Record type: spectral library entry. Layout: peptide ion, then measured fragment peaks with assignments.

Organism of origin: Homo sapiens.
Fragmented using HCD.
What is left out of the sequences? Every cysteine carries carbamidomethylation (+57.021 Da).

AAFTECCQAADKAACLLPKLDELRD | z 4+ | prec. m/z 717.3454
120.08 611 imm(F)
129.10 165
133.04 144 imm(C(cam))
143.08 143 b2
176.11 77
178.06 60
191.12 76 internal-AF-28
203.10 61 internal-TE-28
219.11 29 internal-AF
221.13 169 internal-FT-28
226.15 108 internal-PK
231.10 65 internal-TE
231.11 108 internal-FT-18
245.13 53
249.12 73 internal-FT
272.07 39 internal-EC-18
289.10 52 internal-CQ
290.08 33 internal-EC
290.15 68 b3
302.15 36 internal-AFT-18
303.11 32 internal-AAC
315.17 22 internal-ADK
320.16 30 internal-AFT
321.07 58 internal-CC
338.09 22
345.16 30 internal-ACL
360.13 41 internal-CQA
360.16 41
386.20 35 y3-17
391.13 39 internal-TEC
391.20 45 b4
403.23 153 y3
432.10 25
449.13 57 internal-CCQ
457.24 42
493.27 274 y8(2+)
520.17 33 internal-CCQA
529.28 26
532.27 166 y4
631.20 49
647.29 71 y5
648.31 44
659.32 27
660.32 34
661.30 27
671.02 36
686.37 28 y11(2+)
688.36 36
696.40 22
706.24 24
721.89 40 y12(2+)
724.03 27
729.71 50 y19(3+)
730.03 73
748.30 32
757.41 99 y13(2+)
760.38 237 y6
761.40 51
765.41 27
783.05 83 y20(3+)
783.72 59
790.90 26
799.38 22
801.40 36
820.07 34
820.39 85
821.45 82 y14(2+)
826.06 70 y21(3+)
826.40 54
843.46 40
852.50 29
853.75 31
859.75 91 b23(3+)
860.07 95
860.42 31
863.48 35
870.52 40
878.97 76 y15(2+)
888.48 80 y7
889.50 43
909.11 53
914.49 139 y16(2+)
915.00 59
950.02 107
985.45 94
985.55 999
1005.05 30 y18-18(2+)
1005.54 45 y18-17(2+)
1014.05 66
1094.07 74
1094.55 76
1098.64 128
1174.09 46
1211.73 62
1240.20 22
1338.04 22
1371.77 74
1442.81 59
1513.86 43
1984.91 30
Estimated probability: 99%